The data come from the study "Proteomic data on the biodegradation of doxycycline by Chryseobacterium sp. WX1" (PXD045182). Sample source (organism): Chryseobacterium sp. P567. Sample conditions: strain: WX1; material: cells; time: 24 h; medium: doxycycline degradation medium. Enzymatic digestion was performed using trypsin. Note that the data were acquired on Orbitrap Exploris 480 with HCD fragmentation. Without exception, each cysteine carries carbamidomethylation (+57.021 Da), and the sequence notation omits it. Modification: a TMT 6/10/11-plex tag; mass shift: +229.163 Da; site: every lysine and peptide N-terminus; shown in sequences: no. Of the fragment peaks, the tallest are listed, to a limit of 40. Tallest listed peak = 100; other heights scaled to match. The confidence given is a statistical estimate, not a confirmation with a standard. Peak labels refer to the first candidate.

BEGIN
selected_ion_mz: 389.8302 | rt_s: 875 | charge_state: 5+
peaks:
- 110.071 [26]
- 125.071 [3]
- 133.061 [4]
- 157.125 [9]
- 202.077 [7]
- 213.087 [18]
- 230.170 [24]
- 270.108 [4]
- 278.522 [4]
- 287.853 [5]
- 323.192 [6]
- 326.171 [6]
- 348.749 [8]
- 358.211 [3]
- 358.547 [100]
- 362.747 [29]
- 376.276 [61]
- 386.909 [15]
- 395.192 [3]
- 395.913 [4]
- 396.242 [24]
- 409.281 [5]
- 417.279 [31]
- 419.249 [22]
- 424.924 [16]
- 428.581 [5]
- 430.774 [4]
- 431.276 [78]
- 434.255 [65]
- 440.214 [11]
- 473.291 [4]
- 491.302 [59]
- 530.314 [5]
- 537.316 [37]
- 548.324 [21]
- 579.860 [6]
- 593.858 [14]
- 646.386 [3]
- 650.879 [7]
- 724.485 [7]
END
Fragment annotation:
376.28: y1
491.30: y2
548.32: y3
323.19: y4++
724.49: b2
362.75: b2++
431.28: b3++
287.85: b3+++
537.32: b5++
358.55: b5+++
593.86: b6++
396.24: b6+++
650.88: b7++
434.26: b7+++
473.29: y2-H2O
530.31: y3-H2O
213.09: internal-PD
270.11: internal-PGD
326.17: internal-PDL
440.21: internal-PDLN
110.07: immonium H
230.17: tag ion
Rank 1: KHHPDLNPGDK (prob. 99%)
Calculated mass: 1944.1150 Da
Mass error: -0.2 ppm
Matched intensity: 80%
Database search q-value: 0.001
Stretches of unproven order: K1-H2, P4-D5